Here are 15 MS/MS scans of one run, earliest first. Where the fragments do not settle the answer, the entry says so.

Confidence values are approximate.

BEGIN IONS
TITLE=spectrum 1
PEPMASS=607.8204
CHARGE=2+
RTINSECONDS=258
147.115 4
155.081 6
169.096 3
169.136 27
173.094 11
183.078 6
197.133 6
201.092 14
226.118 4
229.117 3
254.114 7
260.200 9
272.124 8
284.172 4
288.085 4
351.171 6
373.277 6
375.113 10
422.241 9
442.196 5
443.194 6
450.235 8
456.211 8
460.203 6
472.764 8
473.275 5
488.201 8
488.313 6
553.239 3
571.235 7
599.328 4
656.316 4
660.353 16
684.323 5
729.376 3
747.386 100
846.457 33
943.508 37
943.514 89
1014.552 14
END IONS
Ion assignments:
147.12  y1
169.10  internal-AP
173.09  a2
183.08  b2-H2O
229.12  internal-DL
254.11  b3-H2O
260.20  y2
272.12  b3
288.09  internal-GDD
351.17  b4-H2O
373.28  y3
375.11  internal-SGDD
450.24  b5-H2O
456.21  internal-PVSGD
488.31  y4
571.24  internal-PVSGDD
660.35  y6
729.38  y7-H2O
747.39  y7
846.46  y8
943.51  y9
1014.55  y10
Leading candidate: EAAPVSGDDLLK
Confidence in the match: 0.90

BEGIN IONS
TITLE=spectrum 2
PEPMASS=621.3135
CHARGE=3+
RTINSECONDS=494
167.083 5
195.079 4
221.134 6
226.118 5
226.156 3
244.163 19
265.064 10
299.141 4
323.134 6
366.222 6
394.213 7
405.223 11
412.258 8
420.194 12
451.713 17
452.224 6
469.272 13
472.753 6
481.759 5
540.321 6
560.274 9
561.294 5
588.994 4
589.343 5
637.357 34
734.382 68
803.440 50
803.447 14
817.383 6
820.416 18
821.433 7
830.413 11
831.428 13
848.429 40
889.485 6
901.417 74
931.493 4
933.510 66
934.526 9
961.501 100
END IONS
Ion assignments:
226.12  internal-PAG
226.16  y2-H2O
244.16  y2
405.22  b3
412.26  y4
469.27  y5
472.75  b9-NH3++
540.32  y6
637.36  y7
803.44  y9-H3PO4
830.41  b8-H2O
848.43  b8
901.42  y9
933.51  a9
961.50  b9
Leading candidate: TFRPGTTSLPS(+79.97)PAGPAPK
Confidence in the match: 0.90

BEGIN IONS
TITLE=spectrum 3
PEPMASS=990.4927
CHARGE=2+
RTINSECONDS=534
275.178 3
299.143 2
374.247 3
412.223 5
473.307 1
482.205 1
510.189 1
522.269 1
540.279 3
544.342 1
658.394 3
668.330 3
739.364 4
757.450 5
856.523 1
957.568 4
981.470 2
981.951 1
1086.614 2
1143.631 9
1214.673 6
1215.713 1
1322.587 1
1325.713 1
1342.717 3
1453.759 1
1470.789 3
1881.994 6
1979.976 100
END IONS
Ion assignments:
412.22  b5-H3PO4
473.31  y5
510.19  b5
540.28  b6-H3PO4
544.34  y6
658.39  y7
668.33  b7-H3PO4
739.36  b8-H3PO4
757.45  y8
856.52  y9
957.57  y10
981.47  p-H2O++
1086.61  y11
1143.63  y12
1214.67  y13
1322.59  b13
1325.71  y14-NH3
1342.72  y14
1453.76  y15-NH3
1470.79  y15
1979.98  p
Leading candidate: TGS(+79.97)ALQQAGETVVNAVVGAK
Confidence in the match: 0.55
Other possibilities: T(+79.97)GSALQQAGETVVNAVVGAK [0.40]
The fragments leave the site open.

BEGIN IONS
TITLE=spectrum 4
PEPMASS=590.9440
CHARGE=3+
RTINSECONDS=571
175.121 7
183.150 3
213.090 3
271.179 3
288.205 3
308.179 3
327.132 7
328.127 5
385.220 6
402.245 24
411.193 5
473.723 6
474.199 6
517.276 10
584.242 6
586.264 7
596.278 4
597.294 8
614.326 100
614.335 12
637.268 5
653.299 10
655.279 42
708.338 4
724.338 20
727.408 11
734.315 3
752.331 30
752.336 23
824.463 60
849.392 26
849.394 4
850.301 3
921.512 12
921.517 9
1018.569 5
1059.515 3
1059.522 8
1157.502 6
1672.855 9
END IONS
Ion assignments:
175.12  y1
271.18  y2-NH3
288.21  y2
327.13  internal-PDN
385.22  y3-NH3
402.25  y3
473.72  b10-H3PO4++
517.28  y4
586.26  b6
597.29  y5-NH3
614.33  y5
655.28  b7-H3PO4
727.41  y6
752.33  b8-H3PO4
824.46  y7
849.39  b9-H3PO4
850.30  b8
921.52  y8
1018.57  y9
1059.52  b11-H3PO4
1157.50  b11
Leading candidate: AGERGDS(+79.97)PPPLPDNLR
Confidence in the match: 0.99

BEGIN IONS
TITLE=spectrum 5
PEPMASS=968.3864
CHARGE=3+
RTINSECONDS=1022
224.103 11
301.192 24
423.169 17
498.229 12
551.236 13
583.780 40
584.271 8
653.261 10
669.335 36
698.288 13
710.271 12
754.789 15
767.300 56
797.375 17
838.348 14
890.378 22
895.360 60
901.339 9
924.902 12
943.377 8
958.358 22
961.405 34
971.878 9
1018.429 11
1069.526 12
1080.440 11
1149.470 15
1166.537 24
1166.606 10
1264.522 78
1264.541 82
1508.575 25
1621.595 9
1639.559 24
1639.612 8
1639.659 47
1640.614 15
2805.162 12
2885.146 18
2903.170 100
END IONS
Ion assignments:
301.19  y3
423.17  b3
551.24  b5
583.78  y16-H3PO4++
653.26  y7
669.34  y9-H3PO4
698.29  y17++
767.30  y9
797.38  y11-H3PO4
838.35  y10
890.38  b10
895.36  y11
961.41  b11
971.88  y22++
1018.43  b12
1080.44  y14
1149.47  b13
1166.54  y16-H3PO4
1264.52  b14
1264.54  y16
1508.58  b16
1621.60  b17-H2O
1639.61  b17
1639.66  y19
1640.61  b17 13C
Leading candidate: MYQGAGPGGAAGMDEDMPSGGAGAGGGS(+79.97)GAGPK
Confidence in the match: 0.90

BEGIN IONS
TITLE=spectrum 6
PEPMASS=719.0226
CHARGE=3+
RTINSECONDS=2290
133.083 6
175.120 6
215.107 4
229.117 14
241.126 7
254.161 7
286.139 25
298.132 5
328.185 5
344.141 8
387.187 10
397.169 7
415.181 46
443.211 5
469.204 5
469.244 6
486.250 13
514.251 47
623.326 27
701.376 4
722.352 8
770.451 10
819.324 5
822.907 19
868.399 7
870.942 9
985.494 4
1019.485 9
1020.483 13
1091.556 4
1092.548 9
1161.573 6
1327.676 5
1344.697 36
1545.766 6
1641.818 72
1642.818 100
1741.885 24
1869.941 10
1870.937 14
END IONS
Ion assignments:
175.12  y1
229.12  internal-VE
254.16  internal-PR
286.14  b3
328.19  internal-VEV
387.19  a4
397.17  b4-H2O
415.18  b4
443.21  internal-DVEV
469.20  internal-PGQAD
514.25  b5
623.33  y4
870.94  y15++
1161.57  b11
1327.68  y11-NH3
1344.70  y11
1641.82  y14
1642.82  y14 13C
1869.94  y16
1870.94  y16 13C
Leading candidate: ADVEVPAEPRPGQADYWVR
Confidence in the match: 0.90

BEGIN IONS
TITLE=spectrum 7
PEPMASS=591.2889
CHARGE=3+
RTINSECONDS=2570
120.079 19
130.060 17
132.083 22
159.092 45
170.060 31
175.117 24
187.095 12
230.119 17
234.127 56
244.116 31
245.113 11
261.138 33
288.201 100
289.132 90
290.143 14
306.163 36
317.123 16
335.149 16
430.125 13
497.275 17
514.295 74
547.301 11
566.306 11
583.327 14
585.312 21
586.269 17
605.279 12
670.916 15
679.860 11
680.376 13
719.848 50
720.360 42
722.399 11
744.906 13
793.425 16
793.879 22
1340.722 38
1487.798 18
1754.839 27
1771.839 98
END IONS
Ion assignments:
120.08  Imm-F
159.09  Imm-W
175.12  y1
288.20  y2
306.16  a2
497.28  y4-NH3
514.30  y4
583.33  y5-H3PO4
719.85  y12++
1340.72  y12-H3PO4
1487.80  y13-H3PO4
Leading candidate: WFTQTASLRS(+79.97)PEIR
Confidence in the match: 0.80
Other possibilities: WFTQTAS(+79.97)LRSPEIR [0.05]
The fragments leave the site open.

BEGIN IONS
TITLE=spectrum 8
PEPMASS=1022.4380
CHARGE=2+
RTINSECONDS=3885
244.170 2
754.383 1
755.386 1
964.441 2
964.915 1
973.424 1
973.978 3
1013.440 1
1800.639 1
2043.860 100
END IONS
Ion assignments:
244.17  y2
1013.44  p-H2O++
2043.86  p
Leading candidate: KIELDDWEDAADMST(+79.97)PK
Confidence in the match: 0.35
Other possibilities: KIELDDWEDAADMS(+79.97)TPK [0.25]
The fragments leave the site open.

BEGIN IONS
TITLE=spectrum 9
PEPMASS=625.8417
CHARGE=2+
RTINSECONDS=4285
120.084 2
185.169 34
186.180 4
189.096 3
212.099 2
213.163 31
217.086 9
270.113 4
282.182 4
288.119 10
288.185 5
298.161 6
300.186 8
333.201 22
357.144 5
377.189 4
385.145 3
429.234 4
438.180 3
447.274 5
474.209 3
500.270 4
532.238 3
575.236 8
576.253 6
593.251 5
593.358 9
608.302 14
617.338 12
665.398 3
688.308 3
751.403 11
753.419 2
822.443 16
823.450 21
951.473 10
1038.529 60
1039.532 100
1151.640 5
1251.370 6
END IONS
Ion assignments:
120.08  Imm-F
213.16  b2
282.18  b3-H2O
288.12  internal-SEA
300.19  b3
429.23  b4
500.27  b5
617.34  p-NH3++
751.40  y6
822.44  y7
1038.53  y9
Leading candidate: VLSEASAFIWK
Confidence in the match: 0.90

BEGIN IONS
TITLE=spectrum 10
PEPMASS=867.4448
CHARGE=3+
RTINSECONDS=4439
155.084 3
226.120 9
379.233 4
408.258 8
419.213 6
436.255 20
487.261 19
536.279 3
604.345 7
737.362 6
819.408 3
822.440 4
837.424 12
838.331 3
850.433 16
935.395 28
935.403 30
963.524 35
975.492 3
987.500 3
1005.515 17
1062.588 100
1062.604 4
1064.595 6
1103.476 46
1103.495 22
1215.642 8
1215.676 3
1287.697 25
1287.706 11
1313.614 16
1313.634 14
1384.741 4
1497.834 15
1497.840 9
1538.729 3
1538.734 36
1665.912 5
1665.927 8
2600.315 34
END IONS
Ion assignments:
226.12  internal-PGA
379.23  internal-APLP
419.21  y8-H3PO4++
436.26  internal-PGAPL
487.26  y4
536.28  b5
737.36  b8
819.41  y16++
822.44  a9
837.42  y8-H3PO4
838.33  y7
850.43  b9
935.40  y8
963.52  b10
1005.52  y10-H3PO4
1062.59  b11
1103.50  y10
1215.64  y12-H3PO4
1287.71  b14
1313.63  y12
1384.74  b15
1497.84  b16
1538.73  y15
1665.93  b18
2600.32  p
Leading candidate: VDALHSGGILVPGAPLPAPPSS(+79.97)PSQR
Confidence in the match: 0.75
Other possibilities: VDALHSGGILVPGAPLPAPPS(+79.97)SPSQR [0.15]
The fragments leave the site open.

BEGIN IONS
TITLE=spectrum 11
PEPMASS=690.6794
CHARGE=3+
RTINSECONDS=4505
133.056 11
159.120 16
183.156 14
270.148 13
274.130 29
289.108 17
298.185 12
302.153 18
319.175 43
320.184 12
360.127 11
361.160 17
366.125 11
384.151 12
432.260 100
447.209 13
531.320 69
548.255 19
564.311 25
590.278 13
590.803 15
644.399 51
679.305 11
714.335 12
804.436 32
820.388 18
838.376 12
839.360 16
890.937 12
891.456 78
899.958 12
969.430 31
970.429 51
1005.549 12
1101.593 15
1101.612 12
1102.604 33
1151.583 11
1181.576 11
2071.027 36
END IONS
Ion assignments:
319.18  y3
432.26  y4
531.32  y5
590.28  b10++
644.40  y6
804.44  y7
820.39  b7-H2O
838.38  b7
891.46  y8
969.43  b8
1101.61  y10
Leading candidate: LC(+57.02)QAIHDMPISC(+57.02)LVIGSR
Confidence in the match: 0.90

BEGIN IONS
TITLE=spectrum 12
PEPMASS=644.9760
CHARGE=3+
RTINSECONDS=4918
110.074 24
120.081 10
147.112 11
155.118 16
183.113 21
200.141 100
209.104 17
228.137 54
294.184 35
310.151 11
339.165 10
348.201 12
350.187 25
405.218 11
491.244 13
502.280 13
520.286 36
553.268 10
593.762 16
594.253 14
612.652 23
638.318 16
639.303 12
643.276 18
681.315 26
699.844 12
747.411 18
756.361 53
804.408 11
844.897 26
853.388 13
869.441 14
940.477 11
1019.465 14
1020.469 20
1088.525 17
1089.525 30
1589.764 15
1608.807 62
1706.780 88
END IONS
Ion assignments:
110.07  Imm-H
120.08  Imm-F
147.11  y1
200.14  a2
228.14  b2
294.18  y2
405.22  y3-H2O
593.76  y9++
639.30  p-NH3+++
681.32  y5
747.41  b7
804.41  y14-H3PO4++
844.90  y14-NH3++
853.39  y14++
1088.53  y9-H3PO4
Leading candidate: NLPLHATPS(+79.97)QLEEEFK
Confidence in the match: 0.85

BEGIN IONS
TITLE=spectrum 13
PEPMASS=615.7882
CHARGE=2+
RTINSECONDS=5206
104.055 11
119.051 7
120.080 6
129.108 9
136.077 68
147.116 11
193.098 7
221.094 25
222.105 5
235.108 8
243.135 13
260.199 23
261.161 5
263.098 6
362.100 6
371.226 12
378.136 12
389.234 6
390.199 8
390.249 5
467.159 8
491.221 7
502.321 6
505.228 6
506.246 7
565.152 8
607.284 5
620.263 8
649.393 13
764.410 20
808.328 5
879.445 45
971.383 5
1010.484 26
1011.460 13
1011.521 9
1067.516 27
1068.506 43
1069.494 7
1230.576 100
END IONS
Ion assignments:
104.06  Imm-M
120.08  Imm-F
136.08  Imm-Y
193.10  a2
221.09  b2
243.14  internal-LE
260.20  y2
261.16  internal-FL
362.10  internal-MDD
371.23  y3-H2O
389.23  y3
390.20  internal-FLE
467.16  b4
502.32  y4
505.23  internal-DFLE
607.28  p-NH3++
649.39  y5
764.41  y6
879.45  y7
971.38  b8
1010.48  y8
1067.52  y9
1230.58  p
Leading candidate: YGMDDFLEIK
Confidence in the match: 0.99

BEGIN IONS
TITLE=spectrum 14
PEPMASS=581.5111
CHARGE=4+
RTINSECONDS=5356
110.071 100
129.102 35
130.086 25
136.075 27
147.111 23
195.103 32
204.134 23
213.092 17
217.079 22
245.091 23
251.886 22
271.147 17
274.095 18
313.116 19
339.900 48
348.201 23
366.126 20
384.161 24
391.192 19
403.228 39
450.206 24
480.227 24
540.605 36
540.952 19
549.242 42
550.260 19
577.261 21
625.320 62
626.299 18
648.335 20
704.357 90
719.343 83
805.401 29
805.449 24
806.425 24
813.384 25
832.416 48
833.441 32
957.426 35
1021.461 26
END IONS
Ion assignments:
110.07  Imm-H
129.10  y1-H2O
130.09  y1-NH3
136.08  Imm-Y
147.11  y1
271.15  internal-GGR
366.13  internal-SDY
577.26  p-NH3++++
625.32  y5
813.38  y7
957.43  y9
1021.46  b10
Leading candidate: HGGRPESGKDESEGSGMSDYLK
Confidence in the match: 0.60

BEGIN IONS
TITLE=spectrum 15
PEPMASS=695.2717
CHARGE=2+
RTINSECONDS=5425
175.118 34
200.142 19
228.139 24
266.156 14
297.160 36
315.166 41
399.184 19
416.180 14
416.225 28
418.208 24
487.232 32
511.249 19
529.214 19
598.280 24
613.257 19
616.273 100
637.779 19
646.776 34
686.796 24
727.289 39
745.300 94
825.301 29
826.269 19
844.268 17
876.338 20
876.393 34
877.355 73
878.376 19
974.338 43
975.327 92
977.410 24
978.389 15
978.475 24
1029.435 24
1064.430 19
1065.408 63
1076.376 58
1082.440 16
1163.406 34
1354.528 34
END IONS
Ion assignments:
175.12  y1
200.14  a3
228.14  b3
297.16  b4-H2O
315.17  b4
416.23  b5
418.21  y4
487.23  y5-H3PO4
616.27  y6-H3PO4
745.30  y7-H3PO4
826.27  y7-NH3
876.34  y8-H3PO4
974.34  y8
977.41  y9-H3PO4
1064.43  y10-H3PO4
Leading candidate: GGLSTMEES(+79.97)GGER
Confidence in the match: 0.99

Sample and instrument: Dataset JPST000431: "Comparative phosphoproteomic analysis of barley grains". Experimental condition: organism: Hordeum vulgare; material: seed embryo; extract: phosphopeptide enrichment (HAMMOC). The peptides result from digestion with trypsin. The instrument was TripleTOF 5600.